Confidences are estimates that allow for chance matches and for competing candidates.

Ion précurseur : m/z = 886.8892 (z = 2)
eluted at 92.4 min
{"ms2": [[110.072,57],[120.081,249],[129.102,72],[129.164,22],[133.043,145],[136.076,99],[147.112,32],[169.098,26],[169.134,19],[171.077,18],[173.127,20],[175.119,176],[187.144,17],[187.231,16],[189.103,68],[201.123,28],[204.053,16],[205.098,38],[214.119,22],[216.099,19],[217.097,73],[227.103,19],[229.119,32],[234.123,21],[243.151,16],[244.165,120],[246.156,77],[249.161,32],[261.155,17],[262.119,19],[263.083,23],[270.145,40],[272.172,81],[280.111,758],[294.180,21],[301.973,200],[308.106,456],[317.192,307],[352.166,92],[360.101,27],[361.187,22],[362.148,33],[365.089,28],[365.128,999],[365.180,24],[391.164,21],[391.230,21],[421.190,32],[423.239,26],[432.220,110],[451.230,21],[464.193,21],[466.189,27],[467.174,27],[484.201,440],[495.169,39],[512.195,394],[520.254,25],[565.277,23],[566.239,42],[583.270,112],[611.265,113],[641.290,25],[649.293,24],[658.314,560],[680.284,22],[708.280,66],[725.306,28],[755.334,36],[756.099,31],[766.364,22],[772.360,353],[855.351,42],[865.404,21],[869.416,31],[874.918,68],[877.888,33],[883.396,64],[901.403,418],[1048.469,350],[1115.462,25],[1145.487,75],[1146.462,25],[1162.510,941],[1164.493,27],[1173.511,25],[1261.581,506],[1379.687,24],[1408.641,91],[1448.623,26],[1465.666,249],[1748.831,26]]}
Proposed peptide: C[Carbamidomethyl]FGFVNFENPEDAAR
ID confidence: firm, 99%
Runners-up: none in contention
Bond coverage: 12 of 14 | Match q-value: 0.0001 | Measured neutral mass: 1771.764 Da | Residues the ladder does not order: C1-F2, P10-E11
Peak annotations: 175.119: y1 | 246.156: y2 | 317.192: y3 | 432.220: y4 | 658.314: y6 | 772.360: y7 | 901.403: y8 | 1048.469: y9 | 1162.510: y10 | 1261.581: y11 | 1408.641: y12 | 1465.666: y13 | 308.106: b2 | 365.128: b3 | 512.195: b4 | 611.265: b5 | 725.306: b6 | 1115.462: b9 | 641.290: y6-NH3 | 755.334: y7-NH3 | 883.396: y8-H2O | 1145.487: y10-NH3 | 708.280: b6-NH3 | 855.351: b7-NH3 | 133.043: a1 | 280.111: a2 | 484.201: a4 | 583.270: a5 | 877.888: precursor-H2O^2+ | 205.098: int. FG | 214.119: int. VN | 227.103: int. PE | 234.123: int. NF-CO | 262.119: int. NF | 352.166: int. FGF | 361.187: int. FVN | 451.230: int. FGFV | 120.081: imm. F

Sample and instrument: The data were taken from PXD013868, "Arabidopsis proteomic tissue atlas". The sample comes from Arabidopsis thaliana. Sample conditions: strain: Columbia-0; genotype: wild type. Proteins were proteolysed with trypsin. The instrument was Q Exactive HF, and the fragmentation method was HCD.